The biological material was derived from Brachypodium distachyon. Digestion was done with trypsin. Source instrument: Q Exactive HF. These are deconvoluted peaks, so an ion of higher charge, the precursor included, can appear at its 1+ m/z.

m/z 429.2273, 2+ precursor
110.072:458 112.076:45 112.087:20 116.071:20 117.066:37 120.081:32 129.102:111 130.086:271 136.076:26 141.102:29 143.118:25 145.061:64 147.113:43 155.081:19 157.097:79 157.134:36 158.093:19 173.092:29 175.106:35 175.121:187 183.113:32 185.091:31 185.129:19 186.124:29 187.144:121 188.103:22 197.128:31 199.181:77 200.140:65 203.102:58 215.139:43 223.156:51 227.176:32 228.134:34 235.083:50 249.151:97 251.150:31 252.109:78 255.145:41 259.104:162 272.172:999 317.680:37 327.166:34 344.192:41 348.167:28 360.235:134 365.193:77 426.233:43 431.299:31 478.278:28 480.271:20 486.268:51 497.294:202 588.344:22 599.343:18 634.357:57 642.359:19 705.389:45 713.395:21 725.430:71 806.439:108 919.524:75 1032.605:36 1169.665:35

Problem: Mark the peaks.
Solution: 175.121 y1+ +R, 272.172 y2+ +P, 486.268 y4+ +VD, 713.395 y6+ +NI, 145.061 b2+ +SG, 259.104 b3+ +N, 158.093 y1-NH3+, 255.145 y2-NH3+, 117.066 a2+, 112.087 imm R-NH3

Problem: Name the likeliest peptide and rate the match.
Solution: SGNIVDPR (highly likely)

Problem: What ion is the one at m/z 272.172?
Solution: m/z 272.172 corresponds to y2+, i.e. the last 2 residues (PR), charge 1+.

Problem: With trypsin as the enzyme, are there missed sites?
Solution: Missed cleavages: none.